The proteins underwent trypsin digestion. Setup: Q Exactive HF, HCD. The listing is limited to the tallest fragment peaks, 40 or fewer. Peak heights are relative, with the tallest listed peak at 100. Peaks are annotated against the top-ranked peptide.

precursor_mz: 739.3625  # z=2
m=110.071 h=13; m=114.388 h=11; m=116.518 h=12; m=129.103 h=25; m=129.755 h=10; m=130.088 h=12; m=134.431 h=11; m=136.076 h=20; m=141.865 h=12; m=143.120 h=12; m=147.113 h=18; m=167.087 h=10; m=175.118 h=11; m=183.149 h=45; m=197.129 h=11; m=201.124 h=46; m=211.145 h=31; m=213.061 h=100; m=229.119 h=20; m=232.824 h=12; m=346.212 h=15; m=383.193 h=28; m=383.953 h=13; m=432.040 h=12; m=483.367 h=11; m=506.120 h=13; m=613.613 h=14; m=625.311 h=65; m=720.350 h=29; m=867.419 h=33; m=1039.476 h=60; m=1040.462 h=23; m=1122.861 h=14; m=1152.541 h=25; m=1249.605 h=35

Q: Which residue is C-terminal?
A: K, that is, lysine.

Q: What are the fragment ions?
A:
147.113	y_1
346.212	y_3
720.350	y_7
867.419	y_8
1039.476	y_9
1152.541	y_10
1249.605	y_11
625.311	y_11^2
229.119	b_2
129.103	y_1-H2O
130.088	y_1-NH3
201.124	a_2
183.149	int. PL-CO
211.145	int. PL
383.193	int. PLD(cam)

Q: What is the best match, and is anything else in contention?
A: VEPLD(cam)FTGTDAQK
ID confidence: good, 90%